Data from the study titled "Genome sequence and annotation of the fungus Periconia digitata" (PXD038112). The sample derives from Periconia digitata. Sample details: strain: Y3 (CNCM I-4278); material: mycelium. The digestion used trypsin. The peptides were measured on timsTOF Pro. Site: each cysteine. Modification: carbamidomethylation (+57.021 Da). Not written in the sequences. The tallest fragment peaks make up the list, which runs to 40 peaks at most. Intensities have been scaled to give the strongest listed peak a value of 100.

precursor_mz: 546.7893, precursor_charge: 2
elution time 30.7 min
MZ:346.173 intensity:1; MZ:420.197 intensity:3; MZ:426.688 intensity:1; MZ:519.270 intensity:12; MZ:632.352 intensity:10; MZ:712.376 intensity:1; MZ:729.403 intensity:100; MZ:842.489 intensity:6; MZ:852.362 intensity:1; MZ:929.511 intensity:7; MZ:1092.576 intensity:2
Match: YSIPIVMGGR
ID confidence: high
Alternatives: none
Mods: none | Precursor mass error: -14.4 ppm | Bond coverage: 6 of 9 | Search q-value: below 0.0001 | Source protein: ATP-dependent RNA helicase DED1 (PDIGIT_LOCUS14966, A0A9W4XX18) | Position in protein: 220-229 | Measured neutral mass: 1091.564 Da
Peak identities:
MZ:346.173 intensity:1 id:b3-H2O; MZ:420.197 intensity:3 id:y4; MZ:426.688 intensity:1 id:?; MZ:519.270 intensity:12 id:y5; MZ:632.352 intensity:10 id:y6; MZ:712.376 intensity:1 id:y7-NH3; MZ:729.403 intensity:100 id:y7; MZ:842.489 intensity:6 id:y8; MZ:852.362 intensity:1 id:?; MZ:929.511 intensity:7 id:y9; MZ:1092.576 intensity:2 id:prec